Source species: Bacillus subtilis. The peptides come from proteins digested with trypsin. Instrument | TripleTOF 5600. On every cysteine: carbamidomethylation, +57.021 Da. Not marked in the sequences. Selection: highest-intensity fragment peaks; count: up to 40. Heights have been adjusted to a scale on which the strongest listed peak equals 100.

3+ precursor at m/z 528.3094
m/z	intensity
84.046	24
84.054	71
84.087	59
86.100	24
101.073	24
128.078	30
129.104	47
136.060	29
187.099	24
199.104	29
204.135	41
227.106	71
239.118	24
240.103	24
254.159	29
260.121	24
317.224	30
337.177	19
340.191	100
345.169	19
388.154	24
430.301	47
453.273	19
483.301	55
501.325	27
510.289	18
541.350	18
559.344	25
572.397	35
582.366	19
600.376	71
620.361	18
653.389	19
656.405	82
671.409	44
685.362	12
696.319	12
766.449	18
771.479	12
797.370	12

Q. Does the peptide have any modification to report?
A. No modifications to list.

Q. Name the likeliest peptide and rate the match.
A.
1. KLSATVAQQPELIGK [secure]

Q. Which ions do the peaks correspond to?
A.
| m/z | ion |
|---|---|
| 84.046 | imm E-H2O |
| 129.104 | y1-H2O |
| 204.135 | y2 |
| 317.224 | y3 |
| 430.301 | y4 |
| 453.273 | int(PELI) |
| 483.301 | b5-H2O |
| 510.289 | int(PELIG) |
| 559.344 | y5 |
| 582.366 | b6-H2O |
| 600.376 | b6 |
| 653.389 | b7-H2O |
| 656.405 | y6 |
| 671.409 | b7 |
| 766.449 | y7-H2O |

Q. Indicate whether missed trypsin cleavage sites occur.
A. 1 found, after K1.